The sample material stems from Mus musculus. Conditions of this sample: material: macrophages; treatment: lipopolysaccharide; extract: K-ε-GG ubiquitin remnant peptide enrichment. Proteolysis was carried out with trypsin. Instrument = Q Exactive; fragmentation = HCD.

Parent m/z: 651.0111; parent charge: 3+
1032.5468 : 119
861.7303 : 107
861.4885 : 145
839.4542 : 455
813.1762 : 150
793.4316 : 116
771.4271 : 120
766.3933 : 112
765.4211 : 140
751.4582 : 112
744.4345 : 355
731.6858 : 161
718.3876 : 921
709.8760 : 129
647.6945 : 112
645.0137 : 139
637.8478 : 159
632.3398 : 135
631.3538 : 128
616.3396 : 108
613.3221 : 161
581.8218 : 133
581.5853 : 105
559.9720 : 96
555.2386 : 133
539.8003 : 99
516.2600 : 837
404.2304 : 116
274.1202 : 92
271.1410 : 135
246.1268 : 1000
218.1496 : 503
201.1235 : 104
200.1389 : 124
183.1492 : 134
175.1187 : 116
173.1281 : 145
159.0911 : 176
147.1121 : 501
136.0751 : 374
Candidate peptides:
* C[Carbamidomethyl]LK[GG]PLENTHLNLWAK - 99%
Molecular formula: C87H139N25O24S
Calculated monoisotopic mass: 1950.0146 Da
Matched intensity: 66%
Cleavages seen: 8 of 14
Observed mass: 1950.011 Da
Stretches of unproven order: C1-L2, L5-H9, N11-L12
Marked peaks: 147.11 [y1] | 159.09 [imm. W] | 200.14 [y2-H2O] | 201.12 [y2-NH3] | 218.15 [y2] | 246.13 [a2] | 274.12 [b2] | 404.23 [y3] | 516.26 [b3] | 539.80 [y9-H2O^2] | 559.97 [y13^3] | 613.32 [b4] | 631.35 [y5] | 645.01 [precursor-H2O^3] | 709.88 [y12-NH3^2] | 718.39 [y12^2] | 744.43 [y6] | 839.45 [y13^2]